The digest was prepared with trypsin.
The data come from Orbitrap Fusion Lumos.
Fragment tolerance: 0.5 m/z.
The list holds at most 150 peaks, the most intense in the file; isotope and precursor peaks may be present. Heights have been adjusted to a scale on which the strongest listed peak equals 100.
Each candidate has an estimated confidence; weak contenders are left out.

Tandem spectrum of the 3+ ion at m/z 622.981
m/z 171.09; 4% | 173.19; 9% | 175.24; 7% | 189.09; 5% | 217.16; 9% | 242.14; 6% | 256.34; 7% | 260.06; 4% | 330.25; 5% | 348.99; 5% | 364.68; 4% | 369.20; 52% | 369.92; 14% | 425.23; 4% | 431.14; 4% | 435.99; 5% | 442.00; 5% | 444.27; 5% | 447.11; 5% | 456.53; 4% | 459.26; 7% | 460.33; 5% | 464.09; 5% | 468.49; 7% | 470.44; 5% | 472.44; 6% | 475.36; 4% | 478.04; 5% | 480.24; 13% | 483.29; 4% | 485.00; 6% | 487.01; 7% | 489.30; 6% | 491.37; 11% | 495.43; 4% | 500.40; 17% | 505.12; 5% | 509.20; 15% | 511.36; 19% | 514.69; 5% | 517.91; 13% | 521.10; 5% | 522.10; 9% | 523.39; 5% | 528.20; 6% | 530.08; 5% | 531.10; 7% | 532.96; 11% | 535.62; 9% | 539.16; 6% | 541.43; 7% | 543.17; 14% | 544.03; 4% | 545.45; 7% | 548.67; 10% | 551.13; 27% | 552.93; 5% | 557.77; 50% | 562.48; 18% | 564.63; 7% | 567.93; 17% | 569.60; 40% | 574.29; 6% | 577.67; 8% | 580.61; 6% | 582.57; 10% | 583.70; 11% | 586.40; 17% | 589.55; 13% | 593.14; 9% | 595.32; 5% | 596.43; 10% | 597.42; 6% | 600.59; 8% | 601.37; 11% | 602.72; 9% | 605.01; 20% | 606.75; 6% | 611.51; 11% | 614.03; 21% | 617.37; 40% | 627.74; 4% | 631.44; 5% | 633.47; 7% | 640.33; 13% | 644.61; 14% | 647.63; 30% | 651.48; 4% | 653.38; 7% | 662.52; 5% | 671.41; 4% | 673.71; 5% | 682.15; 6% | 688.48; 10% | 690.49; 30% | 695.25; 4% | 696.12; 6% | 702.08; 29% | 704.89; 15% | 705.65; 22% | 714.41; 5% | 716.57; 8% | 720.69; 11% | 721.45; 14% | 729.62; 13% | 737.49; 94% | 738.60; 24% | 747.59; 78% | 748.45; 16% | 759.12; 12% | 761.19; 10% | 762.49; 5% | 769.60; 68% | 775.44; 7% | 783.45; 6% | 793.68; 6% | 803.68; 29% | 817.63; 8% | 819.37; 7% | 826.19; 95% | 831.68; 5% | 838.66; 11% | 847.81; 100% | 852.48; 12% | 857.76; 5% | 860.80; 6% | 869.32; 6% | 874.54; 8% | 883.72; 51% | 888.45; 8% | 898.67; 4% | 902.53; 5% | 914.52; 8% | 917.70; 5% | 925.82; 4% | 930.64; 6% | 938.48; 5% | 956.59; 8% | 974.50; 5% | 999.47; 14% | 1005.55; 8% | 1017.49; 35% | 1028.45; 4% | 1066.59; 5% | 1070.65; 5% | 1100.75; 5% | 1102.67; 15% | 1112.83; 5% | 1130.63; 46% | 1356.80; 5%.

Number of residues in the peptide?
16 residues long.

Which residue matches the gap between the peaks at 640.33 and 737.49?
Difference 97.16, in line with proline (P) (residue mass 97.05).

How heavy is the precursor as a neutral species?
Take the m/z, subtract 1.00728, multiply what remains by 3, and you get 1865.921 Da.

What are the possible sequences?
TDLEDARESIPEHKAR
Confidence: 99%

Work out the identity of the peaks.
826.19 [y14^2+] | 737.49 [y6] | 747.59 [b13^2+] | 769.60 [y13^2+] | 369.20 [y6^2+] | 883.72 [y15^2+] | 1130.63 [b10] | 617.37 [p-H2O^3+] | 1017.49 [b9] | 647.63 [y11^2+] | 551.13 [y14^3+] | 738.60 [y6 isotope] | 511.36 [y4] | 500.40 [b9-H2O^2+] | 704.89 [y12^2+] | 509.20 [b9^2+] | 999.47 [b9-H2O] | 640.33 [y5] | 589.55 [y15^3+] | 217.16 [b2] | 459.26 [b4] | 175.24 [y1] | 574.29 [b5] | 783.45 [b7-H2O] | 330.25 [b3] | 1356.80 [b12] | 1066.59 [y9]

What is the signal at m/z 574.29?
m/z 574.29, ion b5, the first 5 residues (TDLED), charge 1+.